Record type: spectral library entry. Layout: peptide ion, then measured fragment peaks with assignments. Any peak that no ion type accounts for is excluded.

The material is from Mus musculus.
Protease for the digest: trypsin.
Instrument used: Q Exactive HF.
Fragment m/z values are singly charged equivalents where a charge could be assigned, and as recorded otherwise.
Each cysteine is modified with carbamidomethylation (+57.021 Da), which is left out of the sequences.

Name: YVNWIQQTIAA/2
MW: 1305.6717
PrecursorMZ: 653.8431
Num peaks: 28
101.071 291 imm. Q
136.076 986 imm. Y
159.091 225 imm. W
161.092 894 y2
185.128 85 int(IA)
187.144 252 int(TI-CO)
212.103 211 int(QT-H2O)
215.138 142 int(TI)
230.113 96 int(QT)
235.143 999 a2
242.148 113 int(IQ)
257.124 152 int(QQ)
263.138 343 b2
273.134 217 int(NW-CO)
301.127 307 int(NW)
340.159 259 int(QQT-H2O)
358.172 75 int(QQT)
377.181 511 b3
400.197 70 int(VNW)
414.213 289 int(NWI)
428.229 89 int(WIQ)
535.264 285 a4
542.269 62 int(NWIQ)
546.233 56 b4-NH3
563.257 344 b4
659.317 98 b5-NH3
676.342 133 b5
804.402 128 b6
Confidence: very high